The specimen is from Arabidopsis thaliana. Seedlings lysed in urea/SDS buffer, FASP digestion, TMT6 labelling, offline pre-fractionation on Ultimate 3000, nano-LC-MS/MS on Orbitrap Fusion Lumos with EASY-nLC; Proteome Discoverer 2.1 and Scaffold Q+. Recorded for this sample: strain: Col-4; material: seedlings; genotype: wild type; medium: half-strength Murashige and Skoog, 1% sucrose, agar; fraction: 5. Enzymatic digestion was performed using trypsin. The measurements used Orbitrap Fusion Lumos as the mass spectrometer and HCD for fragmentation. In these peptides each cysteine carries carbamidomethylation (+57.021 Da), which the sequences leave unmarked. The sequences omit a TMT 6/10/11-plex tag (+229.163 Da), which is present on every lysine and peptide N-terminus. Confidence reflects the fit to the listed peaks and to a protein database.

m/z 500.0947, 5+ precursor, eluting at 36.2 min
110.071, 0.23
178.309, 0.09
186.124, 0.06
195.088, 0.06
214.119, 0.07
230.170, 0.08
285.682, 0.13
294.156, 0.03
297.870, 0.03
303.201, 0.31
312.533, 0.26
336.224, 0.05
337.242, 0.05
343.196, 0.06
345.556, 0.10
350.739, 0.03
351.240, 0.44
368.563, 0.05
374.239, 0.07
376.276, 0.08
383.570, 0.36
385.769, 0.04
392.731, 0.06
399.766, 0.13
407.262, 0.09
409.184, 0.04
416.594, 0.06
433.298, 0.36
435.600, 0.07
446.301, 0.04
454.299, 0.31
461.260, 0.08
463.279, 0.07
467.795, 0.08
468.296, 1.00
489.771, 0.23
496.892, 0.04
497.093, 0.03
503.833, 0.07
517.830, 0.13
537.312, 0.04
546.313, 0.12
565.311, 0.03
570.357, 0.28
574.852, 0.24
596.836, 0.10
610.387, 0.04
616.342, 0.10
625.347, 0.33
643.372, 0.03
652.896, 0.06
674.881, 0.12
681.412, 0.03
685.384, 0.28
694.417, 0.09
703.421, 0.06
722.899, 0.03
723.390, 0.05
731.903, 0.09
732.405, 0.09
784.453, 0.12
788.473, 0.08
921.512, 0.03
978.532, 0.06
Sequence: NKPHVNVGTIGHVDHGK
Conf.: 0.99
Mods: only the fixed ones
Elemental formula: C102[13C]12H185N30[15N]3O29
Calculated monoisotopic mass: 2495.4330 Da
Mass error: +1.7 ppm
Intensity explained: 80%
Backbone bonds with an ion: 15 of 16
Measured neutral mass: 2495.437 Da
Order not shown by the fragments: N1-K2
Labelled peaks:
immonium H 110.07
int VN-CO 186.12
int GH 195.09
int VN 214.12
cleaved tag 230.17
y3^2 285.68
int GHV 294.16
b4^3 312.53
y4^2 343.20
b5^3 345.56
b2^2 351.24
y1 376.28
b6^3 383.57
y5^2 392.73
b3^2 399.77
int GHVD 409.18
b7^3 416.59
y2 433.30
b8^3 435.60
y6^2 461.26
b4^2 468.30
y7^2 489.77
b5^2 517.83
y8-H2O^2 537.31
y8^2 546.31
y3 570.36
b6^2 574.85
y9^2 596.84
y10-H2O^2 616.34
y10^2 625.35
b8^2 652.90
y11^2 674.88
y4 685.38
b9-H2O^2 694.42
b9^2 703.42
y12-H2O^2 722.90
y12-NH3^2 723.39
y12^2 731.90
y12^2 isotope 732.41
y5 784.45
b11^2 788.47
y6 921.51
y7 978.53